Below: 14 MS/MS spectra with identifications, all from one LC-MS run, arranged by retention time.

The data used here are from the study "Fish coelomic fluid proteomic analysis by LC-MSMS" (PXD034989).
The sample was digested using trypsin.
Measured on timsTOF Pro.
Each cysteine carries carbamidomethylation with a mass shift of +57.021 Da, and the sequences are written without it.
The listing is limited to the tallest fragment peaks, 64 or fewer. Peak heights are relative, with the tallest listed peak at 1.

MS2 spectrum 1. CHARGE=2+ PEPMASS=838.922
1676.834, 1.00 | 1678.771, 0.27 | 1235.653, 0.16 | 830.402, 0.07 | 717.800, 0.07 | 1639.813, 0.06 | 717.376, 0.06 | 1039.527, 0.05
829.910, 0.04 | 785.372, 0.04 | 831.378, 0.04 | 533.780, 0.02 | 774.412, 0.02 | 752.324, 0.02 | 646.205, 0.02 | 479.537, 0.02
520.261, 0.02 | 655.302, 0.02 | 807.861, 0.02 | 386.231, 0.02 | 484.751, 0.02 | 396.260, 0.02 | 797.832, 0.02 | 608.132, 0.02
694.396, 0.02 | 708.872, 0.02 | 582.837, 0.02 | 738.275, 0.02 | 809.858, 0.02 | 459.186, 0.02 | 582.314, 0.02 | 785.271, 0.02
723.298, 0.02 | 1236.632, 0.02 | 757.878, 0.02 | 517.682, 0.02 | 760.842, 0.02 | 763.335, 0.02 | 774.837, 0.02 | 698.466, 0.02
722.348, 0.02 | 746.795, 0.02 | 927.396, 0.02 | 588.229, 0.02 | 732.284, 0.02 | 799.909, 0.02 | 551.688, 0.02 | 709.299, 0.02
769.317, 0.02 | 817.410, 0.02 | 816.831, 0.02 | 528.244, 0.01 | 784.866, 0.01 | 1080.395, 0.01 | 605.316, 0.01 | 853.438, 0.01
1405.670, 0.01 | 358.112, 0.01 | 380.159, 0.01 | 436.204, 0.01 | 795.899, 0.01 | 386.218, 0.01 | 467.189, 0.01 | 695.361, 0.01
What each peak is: 386.218 y3 | 484.751 y9++ | 520.261 y10++ | 708.872 y14-NH3++ | 717.376 y14++ | 774.412 y15++ | 829.910 prec-H2O++ | 830.402 prec-NH3++ | 1039.527 y10 | 1235.653 y12 | 1405.670 b14 | 1676.834 prec
Suggested sequence: [+42.0106]-SNPTPVAKPGNADNPR
How sure: 90%
Elemental formula: C70H113N23O25
Measured neutral mass: 1675.829 Da

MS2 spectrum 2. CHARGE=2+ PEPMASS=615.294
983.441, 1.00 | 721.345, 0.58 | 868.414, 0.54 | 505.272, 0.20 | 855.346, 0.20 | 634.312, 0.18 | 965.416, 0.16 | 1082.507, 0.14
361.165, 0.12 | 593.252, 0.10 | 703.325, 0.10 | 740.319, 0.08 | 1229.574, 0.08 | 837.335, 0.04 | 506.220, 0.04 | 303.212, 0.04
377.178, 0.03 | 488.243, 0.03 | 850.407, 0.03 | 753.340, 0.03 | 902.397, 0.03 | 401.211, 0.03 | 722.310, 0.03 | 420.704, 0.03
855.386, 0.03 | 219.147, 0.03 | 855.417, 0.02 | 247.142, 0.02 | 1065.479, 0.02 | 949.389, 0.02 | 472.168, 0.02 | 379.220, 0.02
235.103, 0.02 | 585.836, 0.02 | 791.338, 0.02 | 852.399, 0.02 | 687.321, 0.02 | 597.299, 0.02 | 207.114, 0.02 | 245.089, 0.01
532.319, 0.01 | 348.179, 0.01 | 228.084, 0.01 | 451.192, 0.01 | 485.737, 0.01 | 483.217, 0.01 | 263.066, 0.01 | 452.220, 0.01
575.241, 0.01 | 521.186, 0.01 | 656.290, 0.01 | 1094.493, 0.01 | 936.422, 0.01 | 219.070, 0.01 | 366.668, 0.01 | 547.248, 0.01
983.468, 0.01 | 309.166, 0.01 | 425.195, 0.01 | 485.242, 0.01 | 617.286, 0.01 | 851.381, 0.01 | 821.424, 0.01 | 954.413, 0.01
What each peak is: 219.147 a2 | 247.142 b2 | 303.212 y2 | 401.211 y3-NH3 | 483.217 y8-H2O++ | 488.243 y4-NH3 | 505.272 y4 | 617.286 y5-NH3 | 634.312 y5 | 721.345 y6 | 850.407 y7-H2O | 851.381 y7-NH3 | 868.414 y7 | 983.441 y8 | 1082.507 y9 | 1229.574 prec
Suggested sequence: FVDFSESDRK
How sure: 99%
Elemental formula: C54H80N14O19
Measured neutral mass: 1228.573 Da

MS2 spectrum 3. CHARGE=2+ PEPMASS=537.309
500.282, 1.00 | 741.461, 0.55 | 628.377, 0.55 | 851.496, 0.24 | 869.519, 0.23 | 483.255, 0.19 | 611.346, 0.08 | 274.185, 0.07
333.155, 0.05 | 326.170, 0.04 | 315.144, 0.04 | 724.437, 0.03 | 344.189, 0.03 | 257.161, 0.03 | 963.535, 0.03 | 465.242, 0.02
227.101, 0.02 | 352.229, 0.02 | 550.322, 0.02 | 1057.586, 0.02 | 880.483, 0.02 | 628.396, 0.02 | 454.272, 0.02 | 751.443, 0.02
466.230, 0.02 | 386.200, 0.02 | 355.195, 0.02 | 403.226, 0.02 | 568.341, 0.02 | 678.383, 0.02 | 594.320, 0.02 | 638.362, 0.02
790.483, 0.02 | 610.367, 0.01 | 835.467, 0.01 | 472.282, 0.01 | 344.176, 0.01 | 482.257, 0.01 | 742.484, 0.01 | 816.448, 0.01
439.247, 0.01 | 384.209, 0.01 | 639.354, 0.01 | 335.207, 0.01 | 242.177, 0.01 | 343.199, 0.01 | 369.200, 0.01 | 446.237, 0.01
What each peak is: 227.101 int PE | 257.161 y2-NH3 | 274.185 y2 | 315.144 b3-H2O | 326.170 int PEV | 333.155 b3 | 355.195 int KPE | 386.200 y3-NH3 | 403.226 y3 | 446.237 b4 | 483.255 y4-NH3 | 500.282 y4 | 610.367 y5-H2O | 611.346 y5-NH3 | 628.377 y5 | 724.437 y6-NH3 | 741.461 y6 | 869.519 y7
Suggested sequence: GFQLKPEVR
How sure: 99%
Elemental formula: C49H80N14O13
Measured neutral mass: 1072.603 Da

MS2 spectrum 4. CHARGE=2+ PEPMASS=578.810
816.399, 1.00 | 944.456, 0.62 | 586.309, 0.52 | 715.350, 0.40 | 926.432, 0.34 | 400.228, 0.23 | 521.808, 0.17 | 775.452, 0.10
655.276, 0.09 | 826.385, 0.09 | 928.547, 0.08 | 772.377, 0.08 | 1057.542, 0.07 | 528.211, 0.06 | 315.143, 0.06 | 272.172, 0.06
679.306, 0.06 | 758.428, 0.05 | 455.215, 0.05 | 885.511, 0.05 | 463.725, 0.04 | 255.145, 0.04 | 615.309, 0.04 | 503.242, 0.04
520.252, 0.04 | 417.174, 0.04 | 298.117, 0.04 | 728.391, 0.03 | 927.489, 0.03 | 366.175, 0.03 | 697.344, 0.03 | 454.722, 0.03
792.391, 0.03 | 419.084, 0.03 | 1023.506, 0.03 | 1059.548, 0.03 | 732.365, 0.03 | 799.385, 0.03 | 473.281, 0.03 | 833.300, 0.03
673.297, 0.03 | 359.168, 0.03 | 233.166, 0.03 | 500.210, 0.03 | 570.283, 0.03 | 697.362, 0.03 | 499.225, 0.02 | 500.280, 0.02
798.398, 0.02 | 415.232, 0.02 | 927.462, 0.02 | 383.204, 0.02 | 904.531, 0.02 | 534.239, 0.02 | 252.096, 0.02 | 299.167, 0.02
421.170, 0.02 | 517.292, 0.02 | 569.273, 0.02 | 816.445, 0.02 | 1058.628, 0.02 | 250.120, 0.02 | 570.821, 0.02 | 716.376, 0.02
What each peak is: 255.145 y2-NH3 | 272.172 y2 | 315.143 int WQ | 383.204 y3-NH3 | 400.228 y3 | 417.174 int TEW | 463.725 y7-H2O++ | 586.309 y4 | 697.344 y5-H2O | 715.350 y5 | 816.399 y6 | 944.456 y7 | 1057.542 y8
Suggested sequence: VLQTEWQPR
How sure: 99%
Elemental formula: C52H81N15O15
Measured neutral mass: 1155.605 Da

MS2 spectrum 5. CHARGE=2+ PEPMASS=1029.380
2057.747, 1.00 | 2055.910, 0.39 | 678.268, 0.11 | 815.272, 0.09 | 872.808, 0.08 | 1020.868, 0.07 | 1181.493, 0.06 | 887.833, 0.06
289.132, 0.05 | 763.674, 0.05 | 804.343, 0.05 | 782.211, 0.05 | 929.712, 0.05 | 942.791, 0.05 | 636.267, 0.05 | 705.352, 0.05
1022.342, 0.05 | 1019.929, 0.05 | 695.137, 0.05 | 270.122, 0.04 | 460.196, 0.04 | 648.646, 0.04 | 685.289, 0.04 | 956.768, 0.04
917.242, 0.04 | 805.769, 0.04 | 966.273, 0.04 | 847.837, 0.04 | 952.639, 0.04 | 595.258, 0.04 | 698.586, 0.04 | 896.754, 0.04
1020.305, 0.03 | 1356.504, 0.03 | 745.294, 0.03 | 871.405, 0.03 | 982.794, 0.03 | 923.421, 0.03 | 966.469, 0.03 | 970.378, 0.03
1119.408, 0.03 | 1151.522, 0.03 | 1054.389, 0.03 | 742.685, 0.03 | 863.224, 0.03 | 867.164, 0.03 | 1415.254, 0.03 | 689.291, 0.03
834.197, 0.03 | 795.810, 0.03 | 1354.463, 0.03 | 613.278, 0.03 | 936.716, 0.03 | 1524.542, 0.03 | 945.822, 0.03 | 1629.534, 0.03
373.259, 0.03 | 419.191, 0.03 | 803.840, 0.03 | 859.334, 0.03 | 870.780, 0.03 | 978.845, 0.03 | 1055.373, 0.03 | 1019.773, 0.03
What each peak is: 419.191 y3 | 678.268 y6 | 815.272 y14++ | 1020.868 prec-NH3++ | 1054.389 y9 | 1119.408 b9 | 1354.463 y12 | 1629.534 y14 | 2057.747 prec
Suggested sequence: EWLCDGDQDCTDGSDER
How sure: 90%
Elemental formula: C79H116N24O37S2
Measured neutral mass: 2056.745 Da

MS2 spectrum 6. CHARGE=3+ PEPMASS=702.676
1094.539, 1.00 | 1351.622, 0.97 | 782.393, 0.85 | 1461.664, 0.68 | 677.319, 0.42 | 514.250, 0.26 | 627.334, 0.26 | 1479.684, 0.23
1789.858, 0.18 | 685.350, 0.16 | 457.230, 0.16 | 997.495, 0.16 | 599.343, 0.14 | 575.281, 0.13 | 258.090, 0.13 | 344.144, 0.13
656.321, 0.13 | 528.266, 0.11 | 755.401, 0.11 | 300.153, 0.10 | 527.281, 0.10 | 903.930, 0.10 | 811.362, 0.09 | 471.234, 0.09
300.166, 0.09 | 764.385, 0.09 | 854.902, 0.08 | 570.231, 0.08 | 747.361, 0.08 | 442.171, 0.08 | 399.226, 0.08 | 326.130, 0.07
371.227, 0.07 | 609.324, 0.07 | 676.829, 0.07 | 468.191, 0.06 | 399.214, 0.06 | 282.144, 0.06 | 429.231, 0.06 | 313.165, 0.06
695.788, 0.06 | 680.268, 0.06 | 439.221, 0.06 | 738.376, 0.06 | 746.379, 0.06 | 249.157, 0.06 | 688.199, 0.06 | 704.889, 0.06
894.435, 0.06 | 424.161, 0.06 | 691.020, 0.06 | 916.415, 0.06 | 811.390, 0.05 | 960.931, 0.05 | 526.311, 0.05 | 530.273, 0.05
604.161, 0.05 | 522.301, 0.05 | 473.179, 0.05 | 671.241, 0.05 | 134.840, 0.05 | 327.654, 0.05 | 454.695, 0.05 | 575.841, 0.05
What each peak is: 258.090 int PC | 282.144 b3-H2O | 300.153 b3 | 344.144 int EVD | 371.227 a4 | 399.226 b4 | 457.230 int EVDI | 473.179 int CPSQ | 514.250 b5 | 570.231 int PCPSQ | 599.343 a6 | 609.324 b6-H2O | 627.334 b6 | 685.350 y5 | 738.376 b7-NH3 | 755.401 b7 | 782.393 y6 | 903.930 y15++ | 997.495 y8 | 1094.539 y9 | 1351.622 y11 | 1461.664 y12-H2O | 1479.684 y12 | 1789.858 y15-NH3
Suggested sequence: VAEVDIQPCPSQPCQLHK
How sure: 99%
Elemental formula: C89H144N26O29S2
Measured neutral mass: 2105.006 Da

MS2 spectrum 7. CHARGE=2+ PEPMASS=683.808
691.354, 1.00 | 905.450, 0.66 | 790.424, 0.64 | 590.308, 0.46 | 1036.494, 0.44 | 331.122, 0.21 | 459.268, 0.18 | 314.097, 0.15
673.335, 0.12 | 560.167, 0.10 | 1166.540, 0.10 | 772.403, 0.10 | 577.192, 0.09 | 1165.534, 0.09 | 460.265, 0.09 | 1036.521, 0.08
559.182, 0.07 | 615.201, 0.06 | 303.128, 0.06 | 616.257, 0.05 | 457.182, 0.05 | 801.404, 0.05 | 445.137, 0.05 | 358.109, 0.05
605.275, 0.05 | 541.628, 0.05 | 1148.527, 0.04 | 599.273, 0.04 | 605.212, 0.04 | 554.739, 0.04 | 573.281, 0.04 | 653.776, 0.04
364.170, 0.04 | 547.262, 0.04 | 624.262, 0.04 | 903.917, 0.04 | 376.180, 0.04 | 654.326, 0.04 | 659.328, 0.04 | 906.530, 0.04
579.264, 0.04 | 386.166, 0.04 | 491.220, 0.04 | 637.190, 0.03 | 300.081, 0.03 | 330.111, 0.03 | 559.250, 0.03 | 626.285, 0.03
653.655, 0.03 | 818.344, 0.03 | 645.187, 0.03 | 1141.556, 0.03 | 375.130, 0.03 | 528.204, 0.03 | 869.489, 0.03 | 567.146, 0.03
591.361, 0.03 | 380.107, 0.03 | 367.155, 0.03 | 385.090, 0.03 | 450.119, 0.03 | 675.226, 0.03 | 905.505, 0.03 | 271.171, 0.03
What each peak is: 303.128 a3 | 314.097 b3-NH3 | 331.122 b3 | 375.130 int NEM | 445.137 b4-NH3 | 459.268 y4 | 559.182 b5-H2O | 560.167 b5-NH3 | 573.281 y5-NH3 | 577.192 b5 | 590.308 y5 | 691.354 y6 | 790.424 y7 | 905.450 y8 | 1036.494 y9 | 1165.534 y10 | 1166.540 y10 isotope
Suggested sequence: SNEMDVTMGNIR
How sure: 99%
Elemental formula: C53H91N17O21S2
Measured neutral mass: 1365.601 Da

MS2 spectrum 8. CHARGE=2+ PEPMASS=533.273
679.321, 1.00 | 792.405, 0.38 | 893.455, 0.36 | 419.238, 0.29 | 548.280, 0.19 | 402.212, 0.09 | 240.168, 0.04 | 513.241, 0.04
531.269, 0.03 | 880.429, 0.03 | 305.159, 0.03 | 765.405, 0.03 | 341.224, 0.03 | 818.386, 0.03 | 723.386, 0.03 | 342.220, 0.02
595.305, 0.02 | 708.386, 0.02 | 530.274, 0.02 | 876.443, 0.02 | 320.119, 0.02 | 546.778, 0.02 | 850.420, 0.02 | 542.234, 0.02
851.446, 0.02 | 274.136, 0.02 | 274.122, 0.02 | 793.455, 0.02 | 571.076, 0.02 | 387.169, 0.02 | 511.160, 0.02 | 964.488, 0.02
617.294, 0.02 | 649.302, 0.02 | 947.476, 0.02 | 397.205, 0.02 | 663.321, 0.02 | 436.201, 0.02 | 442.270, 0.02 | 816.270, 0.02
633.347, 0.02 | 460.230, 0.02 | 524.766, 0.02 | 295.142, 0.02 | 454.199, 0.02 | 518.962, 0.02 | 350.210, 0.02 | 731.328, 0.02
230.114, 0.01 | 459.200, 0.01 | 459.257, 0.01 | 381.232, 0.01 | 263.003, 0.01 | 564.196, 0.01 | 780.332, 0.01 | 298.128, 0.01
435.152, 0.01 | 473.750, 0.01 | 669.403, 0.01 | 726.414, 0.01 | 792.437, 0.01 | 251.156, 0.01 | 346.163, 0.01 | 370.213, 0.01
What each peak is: 274.136 b3 | 305.159 y2-NH3 | 402.212 y3-NH3 | 419.238 y3 | 530.274 y4-H2O | 548.280 y4 | 679.321 y5 | 792.405 y6 | 893.455 y7 | 964.488 y8
Suggested sequence: TATIMEPFR
How sure: 99%
Elemental formula: C47H76N12O14S
Measured neutral mass: 1064.531 Da

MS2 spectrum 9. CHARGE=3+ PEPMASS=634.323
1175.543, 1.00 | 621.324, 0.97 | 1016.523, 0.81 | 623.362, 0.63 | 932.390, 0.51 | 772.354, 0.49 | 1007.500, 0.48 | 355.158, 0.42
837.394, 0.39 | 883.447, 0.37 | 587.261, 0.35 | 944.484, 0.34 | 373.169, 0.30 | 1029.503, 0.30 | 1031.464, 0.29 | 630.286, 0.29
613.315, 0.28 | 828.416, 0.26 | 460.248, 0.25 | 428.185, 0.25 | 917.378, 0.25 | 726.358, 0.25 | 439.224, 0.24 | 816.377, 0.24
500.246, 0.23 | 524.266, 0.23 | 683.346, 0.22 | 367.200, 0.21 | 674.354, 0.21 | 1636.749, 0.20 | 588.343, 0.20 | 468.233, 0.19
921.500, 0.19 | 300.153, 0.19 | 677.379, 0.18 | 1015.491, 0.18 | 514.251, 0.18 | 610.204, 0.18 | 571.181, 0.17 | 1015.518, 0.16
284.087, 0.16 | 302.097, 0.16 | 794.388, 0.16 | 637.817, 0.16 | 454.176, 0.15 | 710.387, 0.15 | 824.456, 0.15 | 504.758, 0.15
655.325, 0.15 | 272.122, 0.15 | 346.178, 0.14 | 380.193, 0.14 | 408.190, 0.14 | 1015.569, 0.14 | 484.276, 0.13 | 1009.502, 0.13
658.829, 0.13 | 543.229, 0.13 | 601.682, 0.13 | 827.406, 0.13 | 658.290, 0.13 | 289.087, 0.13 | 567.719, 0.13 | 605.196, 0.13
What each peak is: 300.153 b3 | 514.251 b5 | 623.362 y5 | 637.817 y11++ | 710.387 y6 | 944.484 y8 | 1015.518 y9 | 1175.543 y10
Suggested sequence: IEGDVIVCAAYSHELPK
How sure: 99%
Elemental formula: C84H133N21O27S
Measured neutral mass: 1899.947 Da

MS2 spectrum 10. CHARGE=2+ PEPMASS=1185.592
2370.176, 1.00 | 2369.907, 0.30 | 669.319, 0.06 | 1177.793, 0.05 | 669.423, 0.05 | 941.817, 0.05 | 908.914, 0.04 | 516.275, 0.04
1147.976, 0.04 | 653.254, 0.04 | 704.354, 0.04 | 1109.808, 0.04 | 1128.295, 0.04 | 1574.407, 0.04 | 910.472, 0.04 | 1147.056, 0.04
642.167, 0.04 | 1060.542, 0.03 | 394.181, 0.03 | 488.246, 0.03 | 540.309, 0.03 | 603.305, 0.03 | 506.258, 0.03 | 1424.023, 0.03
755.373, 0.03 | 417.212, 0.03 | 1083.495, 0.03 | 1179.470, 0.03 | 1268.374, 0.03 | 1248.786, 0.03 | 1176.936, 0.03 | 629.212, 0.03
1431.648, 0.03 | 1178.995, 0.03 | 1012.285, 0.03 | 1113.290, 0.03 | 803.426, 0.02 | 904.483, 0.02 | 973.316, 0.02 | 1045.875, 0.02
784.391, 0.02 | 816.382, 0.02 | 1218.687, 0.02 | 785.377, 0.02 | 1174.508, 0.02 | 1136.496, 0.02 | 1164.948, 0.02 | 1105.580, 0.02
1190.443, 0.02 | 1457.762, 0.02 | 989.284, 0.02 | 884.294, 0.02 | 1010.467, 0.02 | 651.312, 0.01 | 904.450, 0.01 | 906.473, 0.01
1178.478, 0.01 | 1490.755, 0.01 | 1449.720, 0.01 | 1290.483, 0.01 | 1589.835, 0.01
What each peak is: 488.246 b5-H2O | 506.258 b5 | 516.275 y5 | 603.305 y6 | 651.312 b6-H2O | 669.319 b6 | 704.354 y7 | 803.426 y8 | 1060.542 y21++ | 1136.496 b11-NH3 | 1490.755 y15 | 2370.176 prec
Suggested sequence: YSAAIYNPEGSITVTVTSPSGQK
How sure: 90%
Elemental formula: C104H164N26O37
Measured neutral mass: 2369.169 Da

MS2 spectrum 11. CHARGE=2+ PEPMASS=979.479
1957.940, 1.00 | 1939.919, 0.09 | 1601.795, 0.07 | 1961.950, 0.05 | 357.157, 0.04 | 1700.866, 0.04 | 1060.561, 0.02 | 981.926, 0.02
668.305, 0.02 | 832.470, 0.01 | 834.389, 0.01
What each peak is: 357.157 b3 | 668.305 b6 | 832.470 y7 | 1060.561 y10 | 1601.795 y15 | 1700.866 y16 | 1957.940 prec
Suggested sequence: CPVPDVTENGGLLCLSAR
How sure: 90%
Elemental formula: C81H136N24O28S2
Measured neutral mass: 1956.943 Da

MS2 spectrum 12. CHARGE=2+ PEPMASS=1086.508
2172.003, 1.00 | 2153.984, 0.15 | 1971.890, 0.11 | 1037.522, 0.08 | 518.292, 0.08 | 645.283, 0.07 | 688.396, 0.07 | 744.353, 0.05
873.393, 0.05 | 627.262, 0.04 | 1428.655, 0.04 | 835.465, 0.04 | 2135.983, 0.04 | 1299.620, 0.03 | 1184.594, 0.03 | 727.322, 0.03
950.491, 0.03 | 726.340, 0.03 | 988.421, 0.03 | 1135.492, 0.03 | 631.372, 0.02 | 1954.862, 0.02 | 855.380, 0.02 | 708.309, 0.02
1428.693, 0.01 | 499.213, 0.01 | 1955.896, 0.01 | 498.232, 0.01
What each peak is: 498.232 b5-H2O | 499.213 b5-NH3 | 518.292 y4 | 631.372 y5 | 645.283 b6 | 688.396 y6 | 726.340 b7-H2O | 727.322 b7-NH3 | 744.353 b7 | 835.465 y7 | 855.380 b8-H2O | 873.393 b8 | 950.491 y8 | 988.421 b9 | 1037.522 y9 | 1135.492 b10 | 1184.594 y10 | 1299.620 y11 | 1428.655 y12 | 1954.862 y17-NH3 | 1971.890 y17 | 2172.003 prec
Suggested sequence: TVNSNEVEDFSDFGIETIR
How sure: 99%
Elemental formula: C93H142N24O36
Measured neutral mass: 2171.001 Da

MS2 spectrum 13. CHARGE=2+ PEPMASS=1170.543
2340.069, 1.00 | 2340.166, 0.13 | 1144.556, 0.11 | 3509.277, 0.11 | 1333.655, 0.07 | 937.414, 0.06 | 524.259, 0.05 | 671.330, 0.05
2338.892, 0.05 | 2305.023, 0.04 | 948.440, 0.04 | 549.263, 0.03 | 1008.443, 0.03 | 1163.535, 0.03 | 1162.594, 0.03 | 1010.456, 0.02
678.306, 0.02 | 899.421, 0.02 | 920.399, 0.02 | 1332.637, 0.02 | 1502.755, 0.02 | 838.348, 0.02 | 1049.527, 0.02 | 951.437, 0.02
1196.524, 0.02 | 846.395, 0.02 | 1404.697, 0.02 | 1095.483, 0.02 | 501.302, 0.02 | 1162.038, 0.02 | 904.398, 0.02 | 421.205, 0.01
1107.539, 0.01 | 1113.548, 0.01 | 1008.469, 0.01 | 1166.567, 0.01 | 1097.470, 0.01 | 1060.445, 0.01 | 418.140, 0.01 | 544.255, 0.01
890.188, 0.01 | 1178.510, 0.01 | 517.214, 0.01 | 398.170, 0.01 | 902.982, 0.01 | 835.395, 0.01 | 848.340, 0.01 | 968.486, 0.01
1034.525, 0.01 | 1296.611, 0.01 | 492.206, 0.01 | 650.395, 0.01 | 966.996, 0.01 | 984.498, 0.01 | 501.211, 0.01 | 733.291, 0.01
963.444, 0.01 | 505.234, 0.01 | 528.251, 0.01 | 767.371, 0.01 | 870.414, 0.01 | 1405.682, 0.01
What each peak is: 418.140 int QEC | 421.205 b4 | 524.259 y3 | 549.263 b5 | 671.330 y4 | 678.306 b6 | 838.348 b7 | 920.399 b8-NH3 | 937.414 b8 | 948.440 y6 | 951.437 y15-H2O++ | 1008.443 b9 | 1095.483 b10 | 1144.556 y8 | 1162.038 prec-NH3++ | 1178.510 b11-H2O | 1196.524 b11 | 1332.637 y10 | 1502.755 y12 | 2340.069 prec
Suggested sequence: TGYVQECVASTPVNYFWYR
How sure: 99%
Elemental formula: C108H150N26O31S
Measured neutral mass: 2339.071 Da

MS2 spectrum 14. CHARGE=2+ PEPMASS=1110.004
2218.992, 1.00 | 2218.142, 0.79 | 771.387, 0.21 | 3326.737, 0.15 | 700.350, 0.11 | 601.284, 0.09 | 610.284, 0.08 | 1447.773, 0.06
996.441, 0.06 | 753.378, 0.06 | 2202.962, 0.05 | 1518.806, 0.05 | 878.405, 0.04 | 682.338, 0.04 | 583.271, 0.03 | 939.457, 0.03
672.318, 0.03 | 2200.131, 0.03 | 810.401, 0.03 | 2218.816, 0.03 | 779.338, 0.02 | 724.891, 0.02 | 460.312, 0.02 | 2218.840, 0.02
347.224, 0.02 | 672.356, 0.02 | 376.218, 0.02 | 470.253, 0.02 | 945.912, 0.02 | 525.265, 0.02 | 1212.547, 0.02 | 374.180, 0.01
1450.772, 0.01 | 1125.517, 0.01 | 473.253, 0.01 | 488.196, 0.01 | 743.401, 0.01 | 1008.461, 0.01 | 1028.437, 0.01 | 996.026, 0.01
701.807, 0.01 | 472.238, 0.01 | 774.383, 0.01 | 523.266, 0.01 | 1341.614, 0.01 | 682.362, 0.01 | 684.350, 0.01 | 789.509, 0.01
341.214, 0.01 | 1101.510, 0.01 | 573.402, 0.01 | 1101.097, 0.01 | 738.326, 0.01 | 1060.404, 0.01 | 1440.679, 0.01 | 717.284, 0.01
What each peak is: 341.214 b3 | 376.218 y3 | 610.284 y5 | 779.338 b6 | 810.401 y7 | 878.405 b7 | 939.457 y8 | 996.441 y16++ | 1101.510 prec-NH3++ | 1125.517 y9 | 1212.547 y10 | 1341.614 y11 | 1440.679 y12 | 2218.992 prec
Suggested sequence: INLCDYVESWESLSM[+15.9949]TQK
How sure: 90%
Elemental formula: C95H147N23O34S2
Measured neutral mass: 2217.993 Da
Apparently also in the isolation window: EVSDGIVAPGYDEEALLILSK (2+, m/z 1109.58): 460.312 y4 | 488.196 b5 | 601.284 b6 | 700.350 b7 | 771.387 b8 | 1447.773 y13 | 1518.806 y14